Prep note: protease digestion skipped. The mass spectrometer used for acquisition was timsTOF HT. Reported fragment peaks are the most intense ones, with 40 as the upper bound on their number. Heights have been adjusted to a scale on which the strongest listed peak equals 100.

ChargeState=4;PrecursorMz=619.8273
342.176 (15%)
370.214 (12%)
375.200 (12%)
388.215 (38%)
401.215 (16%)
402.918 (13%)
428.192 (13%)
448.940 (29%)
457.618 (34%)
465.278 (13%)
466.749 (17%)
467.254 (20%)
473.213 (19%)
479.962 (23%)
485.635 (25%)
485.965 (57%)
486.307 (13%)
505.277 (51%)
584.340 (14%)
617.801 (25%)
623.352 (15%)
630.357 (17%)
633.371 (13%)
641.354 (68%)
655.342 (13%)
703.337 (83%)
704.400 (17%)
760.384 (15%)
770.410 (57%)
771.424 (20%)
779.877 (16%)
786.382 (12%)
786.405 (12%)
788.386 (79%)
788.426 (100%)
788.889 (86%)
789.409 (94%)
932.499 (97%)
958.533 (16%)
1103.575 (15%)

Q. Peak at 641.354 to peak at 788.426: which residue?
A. The two peaks differ by 147.072; this matches phenylalanine (F), residue mass 147.068.

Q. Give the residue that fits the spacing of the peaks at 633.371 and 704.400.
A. With a residue mass of 71.037, alanine (A) matches the gap of 71.029.

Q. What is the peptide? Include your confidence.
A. ASKTPVGFIGLGNMGNPMAKNLMK (confidence 99%)

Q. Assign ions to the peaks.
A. 505.28 is y4; 633.37 is y5; 704.40 is y6; 932.50 is y8; 466.75 is y8^2; 1103.58 is y10; 617.80 is y11^2; 703.34 is y13^2; 788.39 is y15^2; 388.22 is b4; 584.34 is b6; 641.35 is b7; 788.43 is b8; 958.53 is b10; 779.88 is y15-NH3^2; 370.21 is b4-H2O; 467.25 is b5-H2O; 623.35 is b7-H2O; 770.41 is b8-H2O; 342.18 is internal-GLGN; 375.20 is internal-GFIG; 401.22 is internal-PVGF; 788.89 is y15^2+i

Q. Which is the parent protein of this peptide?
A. 3-hydroxyisobutyrate dehydrogenase, mitochondrial (Hibadh, Q99L13), residues 36 to 59.